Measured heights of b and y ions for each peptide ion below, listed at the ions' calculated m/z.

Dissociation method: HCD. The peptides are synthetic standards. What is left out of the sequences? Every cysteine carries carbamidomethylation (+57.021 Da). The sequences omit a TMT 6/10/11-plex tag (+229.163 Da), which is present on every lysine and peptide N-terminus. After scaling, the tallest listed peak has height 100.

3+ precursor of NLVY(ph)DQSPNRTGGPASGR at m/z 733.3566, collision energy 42
	[175.119 42] = y1
	[232.140 13] = y2
	[319.172 12] = y3
	[344.213 67] = b1
	[429.731 11] = y9++
	[457.297 64] = b2
	[487.262 19] = y5
	[535.279 34] = y11++
	[544.284 15] = y6
	[556.366 75] = b3
	[578.794 17] = y12++
	[601.305 40] = y7
	[642.824 100] = y13++
	[700.337 13] = y14++
	[702.353 42] = y8
	[799.395 20] = b4
	[821.852 6] = y15++
	[856.404 9] = b13++
	[871.386 9] = y16++
	[914.422 46] = b5
	[972.497 19] = y10
	[1012.475 10] = b17++
	[1042.481 12] = b6

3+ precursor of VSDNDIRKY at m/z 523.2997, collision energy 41
	[329.239 12] = b1
	[348.224 3] = y3++
	[404.766 100] = y4++
	[416.271 6] = b2
	[515.280 2] = b7++
	[519.301 8] = y6++
	[531.298 31] = b3
	[539.339 25] = y2
	[620.330 5] = y8++
	[645.341 11] = b4
	[760.367 72] = b5
	[873.452 3] = b6
	[1239.653 4] = y8

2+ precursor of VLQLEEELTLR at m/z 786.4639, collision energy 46
	[175.119 100] = y1
	[288.203 18] = y2
	[329.239 89] = b1
	[389.251 11] = y3
	[442.323 50] = b2
	[502.335 27] = y4
	[570.381 82] = b3
	[631.377 18] = y5
	[683.465 32] = b4
	[760.420 15] = y6
	[812.508 34] = b5
	[889.463 6] = y7
	[941.551 23] = b6
	[1002.547 7] = y8
	[1070.593 14] = b7
	[1130.605 4] = y9
	[1243.689 8] = y10

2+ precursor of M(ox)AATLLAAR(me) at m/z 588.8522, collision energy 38
	[189.135 100] = y1
	[260.172 4] = y2
	[331.209 4] = y3
	[377.206 10] = b1
	[444.293 6] = y4
	[448.243 3] = b2
	[519.280 3] = b3
	[620.328 7] = b4
	[658.425 8] = y6
	[729.462 14] = y7
	[733.412 11] = b5
	[800.499 31] = y8
	[846.496 5] = b6
	[917.533 4] = b7
	[988.570 2] = b8